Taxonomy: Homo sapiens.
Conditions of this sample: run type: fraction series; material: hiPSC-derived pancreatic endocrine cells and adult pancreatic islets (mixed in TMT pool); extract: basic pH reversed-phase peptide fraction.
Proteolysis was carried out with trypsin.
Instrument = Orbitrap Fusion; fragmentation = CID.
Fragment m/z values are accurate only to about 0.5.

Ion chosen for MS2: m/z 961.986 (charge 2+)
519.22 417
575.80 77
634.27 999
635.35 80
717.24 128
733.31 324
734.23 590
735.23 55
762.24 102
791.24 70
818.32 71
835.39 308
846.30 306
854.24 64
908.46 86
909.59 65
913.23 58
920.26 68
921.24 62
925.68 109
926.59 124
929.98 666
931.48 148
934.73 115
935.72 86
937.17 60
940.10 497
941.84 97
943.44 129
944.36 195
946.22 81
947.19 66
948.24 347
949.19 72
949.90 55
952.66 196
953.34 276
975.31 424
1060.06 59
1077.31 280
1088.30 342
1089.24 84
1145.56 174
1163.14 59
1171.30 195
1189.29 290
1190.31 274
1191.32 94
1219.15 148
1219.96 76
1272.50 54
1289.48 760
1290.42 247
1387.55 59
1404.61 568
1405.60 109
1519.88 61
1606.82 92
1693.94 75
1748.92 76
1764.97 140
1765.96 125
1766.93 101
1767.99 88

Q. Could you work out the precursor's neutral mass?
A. 1921.957 Da, which is the difference m/z − 1.00728 multiplied by 2.

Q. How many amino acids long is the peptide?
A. 15 residues long.

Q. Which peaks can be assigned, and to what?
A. y6 at 734.23 | y7 +T at 835.39 | y8 +L at 948.24 | y9 +E at 1077.31 | y11 +VI at 1289.48 | y12 +D at 1404.61 | y14 +SD at 1606.82 | b3 +(tmt)-SSD at 519.22 | b4 +D at 634.27 | b5 +V at 733.31 | b6 +I at 846.30 | b7 +E at 975.31 | b8 +L at 1088.30 | b9 +T at 1189.29 | b14 at 1748.92 | y6-NH3 at 717.24 | y11-NH3 at 1272.50 | y12-NH3 at 1387.55 | b9-H2O at 1171.30 | precursor-H2O²⁺ at 952.66 | b4 13C at 635.35 | y6 13C at 735.23 | y8 13C at 949.19 | b8 13C at 1089.24 | y11 13C at 1290.42 | y12 13C at 1405.60

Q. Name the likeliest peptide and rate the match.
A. (tmt)-SSDDVIELTPSNFNR 99%